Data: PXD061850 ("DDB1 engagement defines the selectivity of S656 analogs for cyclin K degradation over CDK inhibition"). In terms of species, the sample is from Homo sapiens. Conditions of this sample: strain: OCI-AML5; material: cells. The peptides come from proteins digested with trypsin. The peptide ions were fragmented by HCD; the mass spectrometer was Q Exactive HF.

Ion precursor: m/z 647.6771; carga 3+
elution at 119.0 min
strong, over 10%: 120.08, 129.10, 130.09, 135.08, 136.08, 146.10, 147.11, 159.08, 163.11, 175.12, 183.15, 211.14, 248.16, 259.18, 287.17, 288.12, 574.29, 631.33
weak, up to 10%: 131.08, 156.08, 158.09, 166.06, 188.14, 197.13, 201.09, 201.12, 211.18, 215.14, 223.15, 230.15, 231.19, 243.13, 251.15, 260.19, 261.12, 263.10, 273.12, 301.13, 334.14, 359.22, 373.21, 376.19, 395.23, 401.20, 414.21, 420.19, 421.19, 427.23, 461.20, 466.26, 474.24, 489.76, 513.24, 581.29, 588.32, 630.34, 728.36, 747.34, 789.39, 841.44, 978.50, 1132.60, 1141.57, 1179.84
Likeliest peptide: [+26.0157]-IFSAEIIYHLFDAFTK
Probability: 85%
Other contenders: something else, 15%
Calculated monoisotopic mass: 1940.0084 Da | Cleavages seen: 11 of 15 | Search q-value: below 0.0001 | Protein match: Eukaryotic translation initiation factor 5B (EIF5B, O60841) | Protein positions: 1056-1071 | Taxon: Homo sapiens | Order taken from the database: I1-F2, S3-E5
Peak labels: 147.11 y1, 248.16 y2, 395.23 y3, 466.26 y4, 581.29 y5, 728.36 y6, 841.44 y7, 978.50 y8, 489.76 y8 2+, 1141.57 y9, 287.17 b2, 574.29 b5, 129.10 y1-H2O, 130.09 y1-NH3, 230.15 y2-H2O, 427.23 b4-H2O, 259.18 a2, 288.12 int. SAE, 334.14 int. FDA, 376.19 int. LFD, 401.20 int. SAEI, 414.21 int. IYH, 513.24 int. HLFD, 120.08 imm. F, 136.08 imm. Y